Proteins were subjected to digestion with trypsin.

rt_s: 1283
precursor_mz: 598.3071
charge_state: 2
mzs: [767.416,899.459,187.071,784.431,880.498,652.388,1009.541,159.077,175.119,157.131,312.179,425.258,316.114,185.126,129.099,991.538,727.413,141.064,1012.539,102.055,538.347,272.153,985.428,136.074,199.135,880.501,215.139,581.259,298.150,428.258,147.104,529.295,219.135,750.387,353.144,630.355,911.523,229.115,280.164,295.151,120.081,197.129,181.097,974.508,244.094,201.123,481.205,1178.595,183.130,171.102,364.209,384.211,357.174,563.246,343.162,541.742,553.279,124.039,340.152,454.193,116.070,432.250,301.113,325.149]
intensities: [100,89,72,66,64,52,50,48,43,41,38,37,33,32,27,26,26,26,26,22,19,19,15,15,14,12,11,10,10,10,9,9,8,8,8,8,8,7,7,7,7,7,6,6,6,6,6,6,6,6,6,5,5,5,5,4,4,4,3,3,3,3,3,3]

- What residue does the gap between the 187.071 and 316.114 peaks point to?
  Peak-to-peak difference 129.043; matches glutamate (E), residue mass 129.043.

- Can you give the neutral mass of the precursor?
  Evaluating 2 × (m/z − 1.00728) gives 1194.600 Da.

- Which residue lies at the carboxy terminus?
  Residue: arginine (R).

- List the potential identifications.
  1) GEELDNLIHR (prob. 99%)

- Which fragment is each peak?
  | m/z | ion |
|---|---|
| 767.416 | y6+ |
| 187.071 | b2+ |
| 652.388 | y5+ |
| 1009.541 | y8+ |
| 159.077 | a2+ |
| 175.119 | y1+ |
| 312.179 | y2+ |
| 425.258 | y3+ |
| 316.114 | b3+ |
| 991.538 | y8-H2O+ |
| 102.055 | imm. E |
| 538.347 | y4+ |
| 880.501 | y7+ |
| 750.387 | y6-NH3+ |
| 295.151 | y2-NH3+ |
| 384.211 | y6++ |
| 343.162 | LDN internal |
Likely co-fragmented peptide: ALIDGPTTGVPR, charge 2, m/z 598.84; its peaks: y4+ 428.258, y6+ 630.355, y7+ 727.413, y8+ 784.431, y9+ 899.459, y10+ 1012.539